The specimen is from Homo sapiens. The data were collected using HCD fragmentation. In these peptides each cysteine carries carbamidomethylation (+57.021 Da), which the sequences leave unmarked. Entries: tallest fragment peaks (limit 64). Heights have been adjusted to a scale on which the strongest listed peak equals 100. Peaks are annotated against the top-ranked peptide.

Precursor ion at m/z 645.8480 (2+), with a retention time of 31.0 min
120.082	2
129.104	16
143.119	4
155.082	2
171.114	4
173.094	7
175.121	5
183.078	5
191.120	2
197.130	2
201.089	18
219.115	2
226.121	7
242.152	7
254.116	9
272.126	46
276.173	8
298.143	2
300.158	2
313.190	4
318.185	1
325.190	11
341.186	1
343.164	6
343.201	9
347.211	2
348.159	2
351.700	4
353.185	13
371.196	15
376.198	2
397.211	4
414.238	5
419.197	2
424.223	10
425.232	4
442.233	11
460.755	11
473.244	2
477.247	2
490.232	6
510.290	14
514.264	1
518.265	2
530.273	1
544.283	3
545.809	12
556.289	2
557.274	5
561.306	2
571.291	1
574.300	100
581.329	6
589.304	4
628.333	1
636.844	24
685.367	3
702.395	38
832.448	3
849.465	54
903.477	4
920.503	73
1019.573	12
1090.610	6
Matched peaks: y1 (175.12) | y3 (376.20) | y4 (477.25) | y5 (574.30) | y6 (702.40) | y6(2+) (351.70) | y7 (849.47) | y7(2+) (425.23) | y8 (920.50) | y8(2+) (460.76) | y9 (1019.57) | y9(2+) (510.29) | y10 (1090.61) | y10(2+) (545.81) | y11(2+) (581.33) | b2 (201.09) | b3 (272.13) | b4 (371.20) | b5 (442.23) | b6 (589.30) | y5-H2O (556.29) | y5-NH3 (557.27) | y6-NH3 (685.37) | y8-NH3 (903.48) | b2-H2O (183.08) | b3-H2O (254.12) | b4-H2O (353.19) | b5-H2O (424.22) | b6-H2O (571.29) | a2 (173.09) | a4 (343.20) | a5 (414.24) | a6 (561.31) | parent-H2O(2+) (636.84) | internal AV-CO (143.12) | internal AV (171.11) | internal AF-CO (191.12) | internal AF (219.12) | internal AAV (242.15) | internal FK (276.17) | internal AAVA (313.19) | internal VAF (318.19) | internal AFK (347.21) | Imm-F (120.08)
Possible sequences: {"EAAVAFKPTSNR": "very strong, 99%"}
Formula: C56H91N17O18
Monoisotopic mass: 1289.6728 Da
Precursor error: +6.7 ppm
Share of listed intensity explained: 88%
Source protein: Epidermal growth factor receptor kinase substrate 8 (EPS8, Q12929)
Residues: 508-519
Species: Homo sapiens
Precursor neutral mass: 1289.681 Da